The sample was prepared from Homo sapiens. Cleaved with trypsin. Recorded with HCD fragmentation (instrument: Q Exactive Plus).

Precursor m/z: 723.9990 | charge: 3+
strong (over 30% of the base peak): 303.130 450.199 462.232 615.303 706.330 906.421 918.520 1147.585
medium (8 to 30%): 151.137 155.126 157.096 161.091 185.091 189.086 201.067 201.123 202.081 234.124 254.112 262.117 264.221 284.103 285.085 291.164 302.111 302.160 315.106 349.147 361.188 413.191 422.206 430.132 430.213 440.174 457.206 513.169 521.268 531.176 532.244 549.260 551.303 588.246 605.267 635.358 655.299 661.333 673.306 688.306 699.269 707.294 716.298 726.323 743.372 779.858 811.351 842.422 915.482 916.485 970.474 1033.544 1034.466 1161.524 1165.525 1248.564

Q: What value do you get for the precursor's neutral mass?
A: (m/z − 1.00728) × 3 = 2168.975 Da.

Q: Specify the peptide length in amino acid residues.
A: 19 residues in total.

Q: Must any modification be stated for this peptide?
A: Yes, the peptide bears oxidation on M18 and a heavy SILAC label on K19.

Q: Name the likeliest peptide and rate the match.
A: TSNFVPSSANMQYQGQQM[Oxidation]K[Label:13C(6)15N(2)] - 99%

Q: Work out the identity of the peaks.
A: 155.126 y_1 | 161.091 a_2 | 189.086 b_2 | 302.160 y_2 | 303.130 b_3 | 349.147 internal SNF | 361.188 internal NFV | 413.191 y_3-NH3 | 430.213 y_3 | 450.199 b_4 | 521.268 a_5 | 532.244 b_5-NH3 | 549.260 b_5 | 551.303 y_5-CH4SO | 588.246 internal PSSANM | 615.303 y_5 | 726.323 y_6-NH3 | 743.372 y_6 | 811.351 y_14++ | 842.422 y_7-CH4SO | 906.421 y_7 | 970.474 y_8-CH4SO | 1034.466 y_8 | 1165.525 y_9

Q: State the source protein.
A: RNA-binding protein 33 (RBM33, Q96EV2), residues 890 to 908.

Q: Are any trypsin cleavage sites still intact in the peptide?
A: No missed cleavages.

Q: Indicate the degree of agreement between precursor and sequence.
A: Error in ppm: +1.9 (calculated m/z 723.9976).

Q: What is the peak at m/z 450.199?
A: At m/z 450.199: b_4, corresponding to the first 4 residues (TSNF), charge 1+.